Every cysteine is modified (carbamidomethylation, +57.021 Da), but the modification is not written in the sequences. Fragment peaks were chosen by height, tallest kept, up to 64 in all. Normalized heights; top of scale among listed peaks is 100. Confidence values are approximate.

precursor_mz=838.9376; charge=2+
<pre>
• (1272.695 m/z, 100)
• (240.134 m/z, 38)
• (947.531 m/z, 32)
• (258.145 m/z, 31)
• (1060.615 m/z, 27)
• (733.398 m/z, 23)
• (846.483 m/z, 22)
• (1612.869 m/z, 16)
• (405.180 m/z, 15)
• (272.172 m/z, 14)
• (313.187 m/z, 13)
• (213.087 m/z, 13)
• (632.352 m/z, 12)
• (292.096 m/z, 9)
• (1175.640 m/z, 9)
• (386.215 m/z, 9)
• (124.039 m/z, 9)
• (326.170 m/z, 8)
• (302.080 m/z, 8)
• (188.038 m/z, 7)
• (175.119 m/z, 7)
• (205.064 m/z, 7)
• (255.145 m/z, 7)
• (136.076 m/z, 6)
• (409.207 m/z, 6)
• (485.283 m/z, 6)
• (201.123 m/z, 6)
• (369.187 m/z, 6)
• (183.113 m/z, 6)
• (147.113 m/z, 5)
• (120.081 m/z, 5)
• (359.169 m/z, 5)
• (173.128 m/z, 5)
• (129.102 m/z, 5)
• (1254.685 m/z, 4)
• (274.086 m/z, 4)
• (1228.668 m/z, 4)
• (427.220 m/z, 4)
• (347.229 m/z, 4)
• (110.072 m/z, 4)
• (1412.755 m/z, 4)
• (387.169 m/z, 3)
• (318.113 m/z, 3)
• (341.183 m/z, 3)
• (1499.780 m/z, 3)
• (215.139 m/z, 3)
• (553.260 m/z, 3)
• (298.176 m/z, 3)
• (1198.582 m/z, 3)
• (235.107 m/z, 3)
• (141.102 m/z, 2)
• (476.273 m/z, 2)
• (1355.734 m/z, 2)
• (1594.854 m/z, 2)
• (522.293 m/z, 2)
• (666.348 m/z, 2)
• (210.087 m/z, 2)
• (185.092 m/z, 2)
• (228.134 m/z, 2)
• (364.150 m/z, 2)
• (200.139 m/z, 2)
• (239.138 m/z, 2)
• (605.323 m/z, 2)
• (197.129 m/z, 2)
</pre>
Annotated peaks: 120.081 Imm-F; 173.128 a2; 175.119 y1; 183.113 b2-H2O; 185.092 int(PD-CO); 197.129 int(LT-H2O); 201.123 b2; 205.064 int(GM[+15.9949]); 213.087 int(PD); 215.139 int(LT); 240.134 b3-H2O; 255.145 y2-NH3; 258.145 b3; 272.172 y2; 274.086 int(SGM[+15.9949]-H2O); 292.096 int(SGM[+15.9949]); 326.170 int(PDL); 341.183 b4-CH4SO; 369.187 y3-NH3; 386.215 y3; 387.169 b4-H2O; 405.180 b4; 427.220 int(PDLT); 485.283 y4; 522.293 y9-NH3++; 553.260 b6-CH4SO; 632.352 y5; 666.348 b7-CH4SO; 733.398 y6; 846.483 y7; 947.531 y8; 1060.615 y9; 1175.640 y10; 1254.685 y11-H2O; 1272.695 y11; 1355.734 y12-CH4SO; 1412.755 y13-CH4SO; 1499.780 y14-CH4SO
Interpretation: LSGM[+15.9949]PDLTLTFVNPR
How sure: high, 99%
Formula: C74H121N19O23S; Theoretical neutral mass: 1675.8603 Da; Error: +0.2 ppm; Intensity explained: 79%; Backbone bonds with an ion: 13 of 14

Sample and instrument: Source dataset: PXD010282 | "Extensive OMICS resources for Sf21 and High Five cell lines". Organisms in this study: Spodoptera frugiperda and Trichoplusia ni. The sample: strain: Sf21; material: cells; extract: tryptic peptides, high pH reversed-phase prefractionated; method: MaxQuant Andromeda peak list, HCD FTMS. For digestion, trypsin was used. Charge deconvolution was applied to those fragments whose charge was readable.